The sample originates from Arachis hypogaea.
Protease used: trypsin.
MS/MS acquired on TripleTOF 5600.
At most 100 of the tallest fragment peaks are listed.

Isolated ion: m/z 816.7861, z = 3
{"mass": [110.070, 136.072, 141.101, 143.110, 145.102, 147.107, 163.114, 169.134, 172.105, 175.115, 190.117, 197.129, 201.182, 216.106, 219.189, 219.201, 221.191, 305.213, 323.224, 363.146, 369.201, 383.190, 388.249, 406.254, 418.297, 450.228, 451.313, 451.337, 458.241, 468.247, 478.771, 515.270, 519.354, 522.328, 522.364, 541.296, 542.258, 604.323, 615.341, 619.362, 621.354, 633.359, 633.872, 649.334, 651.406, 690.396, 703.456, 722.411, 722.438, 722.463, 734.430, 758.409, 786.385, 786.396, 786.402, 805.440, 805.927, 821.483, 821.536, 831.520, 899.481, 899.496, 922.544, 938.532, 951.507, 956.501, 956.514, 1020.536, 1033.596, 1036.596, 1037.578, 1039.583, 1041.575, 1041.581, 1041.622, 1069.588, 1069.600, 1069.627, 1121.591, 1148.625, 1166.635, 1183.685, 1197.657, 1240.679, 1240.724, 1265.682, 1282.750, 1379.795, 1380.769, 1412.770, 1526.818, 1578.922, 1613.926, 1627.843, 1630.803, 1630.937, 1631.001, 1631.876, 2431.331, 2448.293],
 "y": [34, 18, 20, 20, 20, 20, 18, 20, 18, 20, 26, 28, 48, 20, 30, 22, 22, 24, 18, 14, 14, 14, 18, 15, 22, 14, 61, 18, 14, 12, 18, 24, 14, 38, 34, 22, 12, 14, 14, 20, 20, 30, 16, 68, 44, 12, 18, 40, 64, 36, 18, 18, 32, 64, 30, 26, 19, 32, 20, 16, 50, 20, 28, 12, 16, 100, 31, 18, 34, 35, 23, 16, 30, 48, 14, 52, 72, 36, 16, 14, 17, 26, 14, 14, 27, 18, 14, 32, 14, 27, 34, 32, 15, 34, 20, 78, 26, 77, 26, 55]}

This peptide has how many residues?
18 residues long.

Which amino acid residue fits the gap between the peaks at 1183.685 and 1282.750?
They sit 99.065 apart, and that matches valine (V) (residue mass 99.068).

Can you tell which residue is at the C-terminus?
Lysine, symbol K.

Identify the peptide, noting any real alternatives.
[iTRAQ8plex]-GGTEHLGLPVFNTVAEAK[iTRAQ8plex] (0.99)

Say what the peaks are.
H immonium 110.070; cleaved tag 305.213; y1 451.313; internal PVFN 458.241; y2 522.364; a4 621.354; b10(2+) 633.359; b4 649.334; y3 651.406; y10(2+) 690.396; y4 722.438; a5 758.409; b5 786.402; b13-H2O(2+) 805.440; b13-NH3(2+) 805.927; b6 899.496; y6 922.544; b7 956.514; y7 1036.596; b8 1069.600; b9-H2O 1148.625; b9 1166.635; y8 1183.685; y9-NH3 1265.682; y9 1282.750; y10 1379.795; b11 1412.770; b12 1526.818; b13 1627.843

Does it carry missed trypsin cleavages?
No missed sites.

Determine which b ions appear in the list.
b4, b5, b6, b7, b8, b9, b10, b11, b12 and b13.